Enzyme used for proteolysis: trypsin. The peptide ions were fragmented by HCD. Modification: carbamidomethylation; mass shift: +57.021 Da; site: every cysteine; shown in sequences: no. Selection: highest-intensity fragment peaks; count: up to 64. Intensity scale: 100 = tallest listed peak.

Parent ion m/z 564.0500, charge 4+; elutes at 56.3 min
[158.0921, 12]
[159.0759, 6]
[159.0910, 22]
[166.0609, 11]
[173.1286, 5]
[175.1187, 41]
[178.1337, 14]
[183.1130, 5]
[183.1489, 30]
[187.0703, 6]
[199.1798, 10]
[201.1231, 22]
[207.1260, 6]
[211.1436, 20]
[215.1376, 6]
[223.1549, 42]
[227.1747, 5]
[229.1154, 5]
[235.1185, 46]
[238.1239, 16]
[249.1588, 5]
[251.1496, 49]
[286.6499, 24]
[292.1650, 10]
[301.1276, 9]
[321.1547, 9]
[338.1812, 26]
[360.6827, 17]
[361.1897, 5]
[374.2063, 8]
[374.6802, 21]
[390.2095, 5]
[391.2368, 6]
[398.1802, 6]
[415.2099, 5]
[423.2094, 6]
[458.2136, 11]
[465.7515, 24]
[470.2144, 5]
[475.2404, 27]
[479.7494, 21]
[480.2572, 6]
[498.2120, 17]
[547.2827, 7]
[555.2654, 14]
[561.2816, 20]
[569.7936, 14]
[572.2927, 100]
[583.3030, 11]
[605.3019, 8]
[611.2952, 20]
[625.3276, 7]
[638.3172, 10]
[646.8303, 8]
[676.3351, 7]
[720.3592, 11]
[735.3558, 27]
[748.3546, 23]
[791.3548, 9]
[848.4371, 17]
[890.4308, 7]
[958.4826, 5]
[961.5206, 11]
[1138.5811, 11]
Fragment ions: no assignments
Peptide call: unknown
Precursor neutral mass: 2252.171 Da